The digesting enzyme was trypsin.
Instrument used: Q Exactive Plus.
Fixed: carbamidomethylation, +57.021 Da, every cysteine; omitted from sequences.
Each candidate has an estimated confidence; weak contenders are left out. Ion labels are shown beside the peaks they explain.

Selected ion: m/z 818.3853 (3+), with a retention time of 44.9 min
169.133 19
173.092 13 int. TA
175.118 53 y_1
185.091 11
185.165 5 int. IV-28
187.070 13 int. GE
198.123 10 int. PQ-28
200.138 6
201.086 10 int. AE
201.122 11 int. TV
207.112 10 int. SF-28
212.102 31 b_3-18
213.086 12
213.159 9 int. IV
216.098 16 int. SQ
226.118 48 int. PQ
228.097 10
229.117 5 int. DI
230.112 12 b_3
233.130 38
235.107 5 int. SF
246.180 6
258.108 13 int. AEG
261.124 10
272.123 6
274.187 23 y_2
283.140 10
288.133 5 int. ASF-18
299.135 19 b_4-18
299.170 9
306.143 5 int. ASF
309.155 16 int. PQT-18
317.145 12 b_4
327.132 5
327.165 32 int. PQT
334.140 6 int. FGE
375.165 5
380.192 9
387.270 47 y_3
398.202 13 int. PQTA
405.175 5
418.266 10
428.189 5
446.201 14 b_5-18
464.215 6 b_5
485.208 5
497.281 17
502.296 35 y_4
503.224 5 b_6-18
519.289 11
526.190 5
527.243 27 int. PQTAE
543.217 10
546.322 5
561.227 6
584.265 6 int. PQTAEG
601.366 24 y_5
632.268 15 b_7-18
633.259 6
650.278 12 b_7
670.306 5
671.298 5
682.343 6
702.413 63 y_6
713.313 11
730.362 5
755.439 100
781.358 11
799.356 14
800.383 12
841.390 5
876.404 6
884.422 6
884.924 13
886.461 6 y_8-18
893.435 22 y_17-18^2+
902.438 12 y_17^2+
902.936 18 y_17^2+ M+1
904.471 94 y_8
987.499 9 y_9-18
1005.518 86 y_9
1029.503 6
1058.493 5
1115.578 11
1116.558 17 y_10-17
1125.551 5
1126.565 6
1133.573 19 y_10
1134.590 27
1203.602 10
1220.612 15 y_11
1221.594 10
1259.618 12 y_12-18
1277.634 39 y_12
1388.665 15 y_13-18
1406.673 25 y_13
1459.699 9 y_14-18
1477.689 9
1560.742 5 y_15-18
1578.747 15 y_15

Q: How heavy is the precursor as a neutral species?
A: Result 2452.134 Da; calc: (m/z − 1.00728) × 3.

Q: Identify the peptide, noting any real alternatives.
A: ASASFGEPQTAEGSQTSDTVDIVR
Match confidence: 0.99
Alternative assignments: none

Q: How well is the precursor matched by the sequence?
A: Expected m/z 818.3857; deviation -0.5 ppm.

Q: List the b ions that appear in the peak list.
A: b3, b4, b5 and b7.

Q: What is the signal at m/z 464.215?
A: m/z 464.215 is due to b_5, that is, the first 5 residues (ASASF), charge 1+.

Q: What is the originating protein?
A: Procollagen-proline 4-dioxygenase (PHATRDRAFT_49523, B7GAW7), residues 220 to 243.